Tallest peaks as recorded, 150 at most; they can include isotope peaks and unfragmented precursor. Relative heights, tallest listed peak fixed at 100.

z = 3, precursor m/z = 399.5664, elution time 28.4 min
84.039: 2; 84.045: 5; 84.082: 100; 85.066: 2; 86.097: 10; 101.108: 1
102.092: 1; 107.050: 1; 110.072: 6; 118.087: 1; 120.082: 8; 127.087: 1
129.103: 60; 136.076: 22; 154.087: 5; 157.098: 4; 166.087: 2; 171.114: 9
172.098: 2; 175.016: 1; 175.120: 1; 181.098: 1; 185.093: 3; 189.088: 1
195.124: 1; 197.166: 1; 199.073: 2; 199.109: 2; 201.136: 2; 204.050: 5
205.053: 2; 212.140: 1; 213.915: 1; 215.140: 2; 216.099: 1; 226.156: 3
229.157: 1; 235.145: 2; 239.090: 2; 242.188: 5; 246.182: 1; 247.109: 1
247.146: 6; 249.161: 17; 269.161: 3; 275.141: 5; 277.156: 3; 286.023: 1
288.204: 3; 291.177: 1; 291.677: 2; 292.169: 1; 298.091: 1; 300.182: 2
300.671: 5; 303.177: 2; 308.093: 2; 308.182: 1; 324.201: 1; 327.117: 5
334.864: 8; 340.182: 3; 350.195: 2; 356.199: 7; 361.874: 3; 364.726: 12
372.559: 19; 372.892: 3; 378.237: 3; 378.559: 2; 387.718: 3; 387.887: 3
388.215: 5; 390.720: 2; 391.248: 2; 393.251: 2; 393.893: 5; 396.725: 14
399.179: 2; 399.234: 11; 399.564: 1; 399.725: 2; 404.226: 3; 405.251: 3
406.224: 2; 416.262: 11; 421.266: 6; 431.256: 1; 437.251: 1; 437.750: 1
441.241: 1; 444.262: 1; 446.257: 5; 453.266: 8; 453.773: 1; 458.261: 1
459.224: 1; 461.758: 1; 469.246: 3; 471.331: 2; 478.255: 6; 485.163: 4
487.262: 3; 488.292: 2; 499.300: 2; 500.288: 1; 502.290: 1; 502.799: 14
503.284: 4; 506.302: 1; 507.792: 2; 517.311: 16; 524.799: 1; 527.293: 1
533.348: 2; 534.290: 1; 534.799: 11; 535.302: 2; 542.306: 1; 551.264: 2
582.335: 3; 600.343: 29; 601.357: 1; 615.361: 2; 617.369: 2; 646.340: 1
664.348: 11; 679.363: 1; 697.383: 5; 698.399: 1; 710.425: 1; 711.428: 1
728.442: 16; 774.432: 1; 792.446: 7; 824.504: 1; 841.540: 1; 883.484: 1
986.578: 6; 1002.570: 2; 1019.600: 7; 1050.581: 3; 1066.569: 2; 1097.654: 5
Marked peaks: y2 288.204 | y3 416.262 | y4 517.311 | y5 664.348 | y6 792.446 | y6(2+) 396.725 | y7(2+) 453.266 | y8(2+) 534.799 | b2 292.169 | b3 405.251 | b4 533.348 | y4-H2O 499.300 | y4-NH3 500.288 | y5-H2O 646.340 | y6-CH4SO 728.442 | y6-H2O 774.432 | y6-CH4SO(2+) 364.726 | y6-H2O(2+) 387.718 | y6-NH3(2+) 388.215 | y7-CH4SO(2+) 421.266 | y7-H2O(2+) 444.262 | y8-H2O 1050.581 | y8-CH4SO(2+) 502.799 | b2-NH3 275.141 | a1 101.108 | p-CH4SO(3+) 378.237 | p-NH3(3+) 393.893 | Imm-Q-NH3 84.045 | Imm-K-NH3 84.082 | Imm-L/I 86.097 | Imm-Y 136.076 | y8(2+) iso1 535.302
Proposed peptide: KYLKM(ox)TQRI [0.99]
Theoretical neutral mass: 1195.6747 Da
Precursor mass error: +2.2 ppm
Cleavages seen: 7 of 8
Protein match: Mitochondrial import inner membrane translocase subunit Tim9 (TIMM9, Q9Y5J7)
Organism: Homo sapiens
Precursor neutral mass: 1195.677 Da

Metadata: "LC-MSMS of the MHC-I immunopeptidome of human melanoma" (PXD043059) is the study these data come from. Sample from Homo sapiens. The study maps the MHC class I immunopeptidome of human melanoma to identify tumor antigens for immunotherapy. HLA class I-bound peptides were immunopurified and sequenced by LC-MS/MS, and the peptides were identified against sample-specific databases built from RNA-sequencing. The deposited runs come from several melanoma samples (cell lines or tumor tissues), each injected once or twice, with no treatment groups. Recorded for this sample: extract: MHC class I immunoprecipitated peptides. Note that the peptides were measured with no protease digestion. For these measurements the instrument was orbitrap.